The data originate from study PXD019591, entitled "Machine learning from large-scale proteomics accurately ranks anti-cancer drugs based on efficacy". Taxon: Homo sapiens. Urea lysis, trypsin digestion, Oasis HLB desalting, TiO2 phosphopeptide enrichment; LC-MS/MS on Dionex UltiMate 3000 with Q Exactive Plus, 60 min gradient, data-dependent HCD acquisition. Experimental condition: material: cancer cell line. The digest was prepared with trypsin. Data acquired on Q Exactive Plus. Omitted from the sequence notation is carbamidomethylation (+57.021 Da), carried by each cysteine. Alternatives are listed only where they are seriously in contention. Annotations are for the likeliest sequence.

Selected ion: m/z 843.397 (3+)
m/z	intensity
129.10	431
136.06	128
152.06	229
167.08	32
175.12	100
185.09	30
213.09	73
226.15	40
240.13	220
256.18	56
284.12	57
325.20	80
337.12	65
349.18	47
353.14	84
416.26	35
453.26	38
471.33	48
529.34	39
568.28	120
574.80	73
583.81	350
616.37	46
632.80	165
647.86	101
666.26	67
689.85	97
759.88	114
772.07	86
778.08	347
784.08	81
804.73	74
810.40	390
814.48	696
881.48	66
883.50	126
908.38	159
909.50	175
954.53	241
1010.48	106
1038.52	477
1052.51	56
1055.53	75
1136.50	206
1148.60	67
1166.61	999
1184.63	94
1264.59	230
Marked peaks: 175.12 y1 | 416.26 y3 | 529.34 y4 | 616.37 y5 | 814.48 y7 | 1052.51 y9 | 256.18 b2 | 666.26 b5 | 908.38 b7 | 1136.50 b9 | 1264.59 b10 | 632.80 b10 2+ | 883.50 y8-H3PO4 | 954.53 y9-H3PO4 | 647.86 y12-H3PO4 2+ | 325.20 b3-H3PO4 | 453.26 b4-H3PO4 | 568.28 b5-H3PO4 | 810.40 b7-H3PO4 | 1038.52 b9-H3PO4 | 1166.61 b10-H3PO4 | 583.81 b10-H3PO4 2+ | 689.85 b12-H3PO4 2+ | 185.09 internal PD-CO | 213.09 internal PD | 226.15 internal KP | 284.12 internal PDA
Call: RVS[+79.9663]QDLEVEKPDAS[+79.9663]PTSLQLR
Conf.: 99%
Mods: phosphorylation on S3 and phosphorylation on S14 | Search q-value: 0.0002 | Protein's organism: Homo sapiens | Measured neutral mass: 2527.169 Da | Residues the ladder does not order: R1-V2, S3-D5, L6-E7, V8-E9, P11-D12, A13-S14, P15-T16, Q19-L20